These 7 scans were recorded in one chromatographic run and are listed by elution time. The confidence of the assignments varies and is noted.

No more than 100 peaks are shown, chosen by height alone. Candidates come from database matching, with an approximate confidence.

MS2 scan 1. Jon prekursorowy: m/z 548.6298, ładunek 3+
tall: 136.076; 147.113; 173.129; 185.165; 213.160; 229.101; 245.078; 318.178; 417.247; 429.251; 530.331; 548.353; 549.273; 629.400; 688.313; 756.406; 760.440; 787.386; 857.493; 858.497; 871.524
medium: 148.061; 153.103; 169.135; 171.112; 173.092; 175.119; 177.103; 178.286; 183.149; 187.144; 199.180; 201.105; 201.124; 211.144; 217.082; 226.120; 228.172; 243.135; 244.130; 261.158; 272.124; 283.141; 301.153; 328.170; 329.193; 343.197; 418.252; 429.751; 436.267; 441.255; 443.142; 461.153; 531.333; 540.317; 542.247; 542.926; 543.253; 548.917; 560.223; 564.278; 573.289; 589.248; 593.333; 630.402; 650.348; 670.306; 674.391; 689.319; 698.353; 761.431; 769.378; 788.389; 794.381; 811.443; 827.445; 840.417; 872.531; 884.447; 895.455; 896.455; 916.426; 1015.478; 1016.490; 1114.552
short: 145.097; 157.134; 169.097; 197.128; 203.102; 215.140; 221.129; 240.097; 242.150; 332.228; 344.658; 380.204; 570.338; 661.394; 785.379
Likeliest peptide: unidentified

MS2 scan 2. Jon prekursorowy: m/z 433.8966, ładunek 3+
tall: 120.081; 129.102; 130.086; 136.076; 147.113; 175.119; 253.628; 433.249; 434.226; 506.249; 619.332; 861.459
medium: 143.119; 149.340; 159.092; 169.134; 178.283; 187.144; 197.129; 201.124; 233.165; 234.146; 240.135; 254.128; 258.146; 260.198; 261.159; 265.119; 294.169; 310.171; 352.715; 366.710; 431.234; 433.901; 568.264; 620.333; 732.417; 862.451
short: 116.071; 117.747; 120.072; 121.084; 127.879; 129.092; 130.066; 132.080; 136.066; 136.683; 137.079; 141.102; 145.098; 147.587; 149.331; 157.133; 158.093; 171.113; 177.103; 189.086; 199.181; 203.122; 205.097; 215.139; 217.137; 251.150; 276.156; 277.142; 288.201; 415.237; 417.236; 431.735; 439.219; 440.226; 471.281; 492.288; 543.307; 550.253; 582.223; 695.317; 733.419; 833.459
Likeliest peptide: no reliable match

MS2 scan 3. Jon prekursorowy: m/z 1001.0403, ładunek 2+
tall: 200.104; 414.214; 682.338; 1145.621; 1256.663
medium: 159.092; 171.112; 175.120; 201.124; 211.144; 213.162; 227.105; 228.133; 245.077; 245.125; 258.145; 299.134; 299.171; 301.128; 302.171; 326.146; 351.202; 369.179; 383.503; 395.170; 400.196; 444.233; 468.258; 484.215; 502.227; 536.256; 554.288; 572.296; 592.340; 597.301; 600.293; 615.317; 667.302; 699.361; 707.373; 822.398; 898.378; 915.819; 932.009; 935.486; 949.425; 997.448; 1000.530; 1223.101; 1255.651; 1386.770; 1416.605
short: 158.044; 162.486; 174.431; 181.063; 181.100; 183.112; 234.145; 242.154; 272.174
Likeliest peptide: AGGSASALLQPLLDN(deam)QIGFK
How sure: 0.85
Lower-ranked matches: another sequence or form, 0.15
Labelled peaks: internal QIG 299.171, b5-H2O 326.146, y3 351.202, b7-H2O 484.215, b7 502.227, y5 592.340, b8-H2O 597.301, b8 615.317, internal PLLDN(deam)Q 682.338, y6 707.373, y7 822.398, y8 935.486, y10 1145.621, y11-H2O 1255.651, y11-NH3 1256.663, y12 1386.770

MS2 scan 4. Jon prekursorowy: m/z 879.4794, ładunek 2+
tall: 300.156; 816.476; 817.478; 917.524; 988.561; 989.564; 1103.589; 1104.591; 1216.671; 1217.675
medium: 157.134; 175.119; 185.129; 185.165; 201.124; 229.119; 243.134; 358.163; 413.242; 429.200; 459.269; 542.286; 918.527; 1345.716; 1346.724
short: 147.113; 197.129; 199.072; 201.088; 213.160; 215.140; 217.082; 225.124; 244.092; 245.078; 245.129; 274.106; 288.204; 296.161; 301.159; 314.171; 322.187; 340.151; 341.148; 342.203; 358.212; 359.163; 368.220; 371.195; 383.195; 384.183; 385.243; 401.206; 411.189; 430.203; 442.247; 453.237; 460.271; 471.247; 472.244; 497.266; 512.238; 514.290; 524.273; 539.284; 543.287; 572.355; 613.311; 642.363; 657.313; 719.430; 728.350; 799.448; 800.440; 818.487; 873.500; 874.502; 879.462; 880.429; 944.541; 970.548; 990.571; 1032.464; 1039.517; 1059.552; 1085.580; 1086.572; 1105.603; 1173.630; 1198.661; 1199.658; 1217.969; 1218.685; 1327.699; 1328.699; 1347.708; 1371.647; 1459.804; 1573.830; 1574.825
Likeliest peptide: none found

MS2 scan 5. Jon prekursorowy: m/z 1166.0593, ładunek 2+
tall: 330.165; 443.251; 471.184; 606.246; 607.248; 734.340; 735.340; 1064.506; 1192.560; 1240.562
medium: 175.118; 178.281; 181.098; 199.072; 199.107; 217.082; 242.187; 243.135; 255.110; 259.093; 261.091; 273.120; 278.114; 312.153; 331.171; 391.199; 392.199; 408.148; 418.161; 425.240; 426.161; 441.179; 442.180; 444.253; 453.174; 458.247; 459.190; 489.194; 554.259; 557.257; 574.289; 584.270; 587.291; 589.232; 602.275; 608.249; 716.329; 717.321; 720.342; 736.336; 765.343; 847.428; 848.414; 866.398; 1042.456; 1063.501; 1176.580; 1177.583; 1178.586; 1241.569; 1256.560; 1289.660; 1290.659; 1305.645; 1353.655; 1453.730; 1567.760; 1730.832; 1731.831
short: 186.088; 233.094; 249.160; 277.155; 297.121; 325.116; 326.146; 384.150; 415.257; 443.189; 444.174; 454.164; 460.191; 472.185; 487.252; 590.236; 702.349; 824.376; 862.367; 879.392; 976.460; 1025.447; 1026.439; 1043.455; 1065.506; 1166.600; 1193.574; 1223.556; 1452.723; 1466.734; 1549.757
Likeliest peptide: no peptide assigned

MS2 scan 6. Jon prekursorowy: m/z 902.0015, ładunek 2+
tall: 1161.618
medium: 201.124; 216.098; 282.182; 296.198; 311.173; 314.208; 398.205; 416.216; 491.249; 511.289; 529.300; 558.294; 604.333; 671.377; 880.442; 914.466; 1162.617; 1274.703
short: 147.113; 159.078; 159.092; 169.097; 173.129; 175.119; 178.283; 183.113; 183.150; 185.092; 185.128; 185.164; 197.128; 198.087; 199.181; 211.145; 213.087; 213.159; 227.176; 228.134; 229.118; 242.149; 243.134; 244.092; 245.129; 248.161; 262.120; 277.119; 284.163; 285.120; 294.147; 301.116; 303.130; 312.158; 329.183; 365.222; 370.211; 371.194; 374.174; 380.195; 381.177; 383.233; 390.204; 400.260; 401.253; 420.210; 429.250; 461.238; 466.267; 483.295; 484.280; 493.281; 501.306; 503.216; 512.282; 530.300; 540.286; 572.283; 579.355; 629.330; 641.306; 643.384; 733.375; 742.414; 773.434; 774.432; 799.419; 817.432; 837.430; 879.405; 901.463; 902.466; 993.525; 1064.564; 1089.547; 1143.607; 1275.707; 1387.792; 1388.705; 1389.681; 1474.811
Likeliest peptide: LSQSLLPAIFELAGDTK
How sure: 0.99
Lower-ranked matches: -
Labelled peaks: y1 147.113, internal PA 169.097, a2 173.129, b2-H2O 183.113, internal LP-CO 183.150, internal AI 185.128, internal SQ-H2O 198.087, internal LL-CO 199.181, b2 201.124, internal LP 211.145, internal SQ 216.098, internal LL 227.176, internal LAG 242.149, internal EL 243.134, internal AGD 244.092, y2 248.161, internal FE 277.119, internal LPA 282.182, internal SQS-H2O 285.120, internal SLL-H2O 296.198, internal SQS 303.130, b3-H2O 311.173, b3-NH3 312.158, internal SLL 314.208, b3 329.183, internal ELAG 371.194, internal IFE 390.204, b4-H2O 398.205, b4 416.216, y4 420.210, internal PAIF 429.250, internal AIFE 461.238, y5 491.249, a5 501.306, b5-H2O 511.289, b5 529.300, b5 isotope 530.300, internal PAIFE 558.294, y6 604.333, internal PAIFEL 671.377, y7 733.375, y8 880.442, y9 993.525, y10 1064.564, y11-H2O 1143.607, y11 1161.618, y11 isotope 1162.617, y12 1274.703, y12 isotope 1275.707, y13 1387.792, y14 1474.811

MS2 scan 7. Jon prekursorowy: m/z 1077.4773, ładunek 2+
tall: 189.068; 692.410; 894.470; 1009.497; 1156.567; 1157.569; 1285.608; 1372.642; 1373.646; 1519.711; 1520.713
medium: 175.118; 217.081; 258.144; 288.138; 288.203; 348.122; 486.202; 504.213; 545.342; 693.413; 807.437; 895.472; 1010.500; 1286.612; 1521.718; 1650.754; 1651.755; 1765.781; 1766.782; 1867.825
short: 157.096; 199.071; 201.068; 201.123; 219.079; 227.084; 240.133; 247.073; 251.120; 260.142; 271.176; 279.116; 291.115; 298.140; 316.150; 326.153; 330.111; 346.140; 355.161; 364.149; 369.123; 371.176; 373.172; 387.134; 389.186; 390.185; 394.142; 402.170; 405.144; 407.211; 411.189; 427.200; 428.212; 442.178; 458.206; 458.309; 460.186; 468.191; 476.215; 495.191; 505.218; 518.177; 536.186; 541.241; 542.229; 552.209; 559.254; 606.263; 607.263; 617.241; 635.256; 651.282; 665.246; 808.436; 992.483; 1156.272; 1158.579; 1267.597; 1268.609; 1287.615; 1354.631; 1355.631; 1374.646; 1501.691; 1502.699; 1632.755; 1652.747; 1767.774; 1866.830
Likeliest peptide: MGVTDMFNEYKADFSGITAG
How sure: 0.90
Lower-ranked matches: -
Labelled peaks: b2 189.068, internal GVT-H2O 240.133, internal GVT 258.144, a3 260.142, b3 288.138, internal VTD-H2O 298.140, internal VTD 316.150, internal TDM-H2O 330.111, internal TDM 348.122, b4-H2O 371.176, internal GVTD 373.172, b4 389.186, internal DMF 394.142, b5-H2O 486.202, internal TDMF 495.191, b5 504.213, b5 isotope 505.218, a6 607.263, b6-H2O 617.241, b6 635.256, y13-H2O 1354.631, y13-H2O isotope 1355.631, y13 1372.642, y13 isotope 1373.646, y13 2nd isotope 1374.646, y14-H2O 1501.691, y14-H2O isotope 1502.699, y14 1519.711, y14 isotope 1520.713, y14 2nd isotope 1521.718, y15-H2O 1632.755, y15 1650.754, y15 isotope 1651.755, y15 2nd isotope 1652.747, y16 1765.781, y16 isotope 1766.782, y16 2nd isotope 1767.774, y17 1866.830, y17 isotope 1867.825

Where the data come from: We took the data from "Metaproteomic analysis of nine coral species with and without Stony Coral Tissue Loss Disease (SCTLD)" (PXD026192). Sample conditions: organism: Pseudodiploria clivosa; material: coral nubbin (tissue with skeleton). enzyme=trypsin. Acquisition was done on Orbitrap Fusion Lumos.